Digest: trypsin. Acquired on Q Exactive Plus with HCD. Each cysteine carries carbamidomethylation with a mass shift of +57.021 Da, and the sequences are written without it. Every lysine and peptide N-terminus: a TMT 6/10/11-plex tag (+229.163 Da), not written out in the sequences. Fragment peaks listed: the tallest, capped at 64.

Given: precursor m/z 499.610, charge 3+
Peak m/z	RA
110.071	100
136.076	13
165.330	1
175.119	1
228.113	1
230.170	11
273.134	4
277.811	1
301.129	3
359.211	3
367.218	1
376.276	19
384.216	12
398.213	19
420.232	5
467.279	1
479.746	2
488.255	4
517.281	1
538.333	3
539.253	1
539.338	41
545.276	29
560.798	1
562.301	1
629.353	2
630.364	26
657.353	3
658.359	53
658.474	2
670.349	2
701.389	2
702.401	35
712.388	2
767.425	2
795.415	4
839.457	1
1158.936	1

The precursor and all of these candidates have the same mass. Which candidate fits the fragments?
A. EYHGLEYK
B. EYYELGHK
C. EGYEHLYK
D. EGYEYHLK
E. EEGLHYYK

EEGLHYYK, option E. Matching b and y ions: 4 for A, 2 for B, 4 for C, 2 for D and 12 for E.

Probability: 99%
Ions assigned: [(110.071, "immonium H"), (658.359, "b4"), (539.338, "y2"), (702.401, "y3"), (545.276, "b3"), (630.364, "a4"), (398.213, "b5 2+"), (376.276, "y1"), (136.076, "immonium Y"), (230.170, "intact tag"), (420.232, "y4 2+"), (488.255, "b2"), (795.415, "b5"), (273.134, "internal HY-CO"), (301.129, "internal HY"), (359.211, "b1"), (767.425, "a5"), (479.746, "b6 2+"), (839.457, "y4"), (517.281, "a3"), (560.798, "y7-H2O 2+")]